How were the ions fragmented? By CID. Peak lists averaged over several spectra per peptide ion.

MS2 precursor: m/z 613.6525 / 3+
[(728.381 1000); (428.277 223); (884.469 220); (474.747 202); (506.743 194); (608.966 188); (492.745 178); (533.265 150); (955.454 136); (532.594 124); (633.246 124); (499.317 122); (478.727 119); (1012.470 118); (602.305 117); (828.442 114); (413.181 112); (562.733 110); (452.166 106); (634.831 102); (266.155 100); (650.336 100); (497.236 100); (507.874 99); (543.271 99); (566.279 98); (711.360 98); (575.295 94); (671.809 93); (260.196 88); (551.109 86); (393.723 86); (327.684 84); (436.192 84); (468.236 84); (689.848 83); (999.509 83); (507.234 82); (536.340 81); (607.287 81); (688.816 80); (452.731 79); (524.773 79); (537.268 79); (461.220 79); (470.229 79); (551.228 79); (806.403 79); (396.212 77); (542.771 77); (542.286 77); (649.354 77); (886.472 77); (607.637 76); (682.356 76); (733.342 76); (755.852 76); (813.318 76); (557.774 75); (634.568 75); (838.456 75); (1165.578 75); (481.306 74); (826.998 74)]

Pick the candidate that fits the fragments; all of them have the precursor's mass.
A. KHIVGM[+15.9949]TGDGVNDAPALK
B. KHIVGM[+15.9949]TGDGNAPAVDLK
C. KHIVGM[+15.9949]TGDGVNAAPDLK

A; KHIVGM[+15.9949]TGDGVNDAPALK.

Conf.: 0.99
What each peak is:
mz,ion
260.20,y2
428.28,y4
499.32,y5
728.38,y7
884.47,y9
999.51,y10
266.16,b2
682.36,b6
955.45,b9
1012.47,b10
506.74,b10^2
711.36,y7-NH3
607.64,parent-H2O^3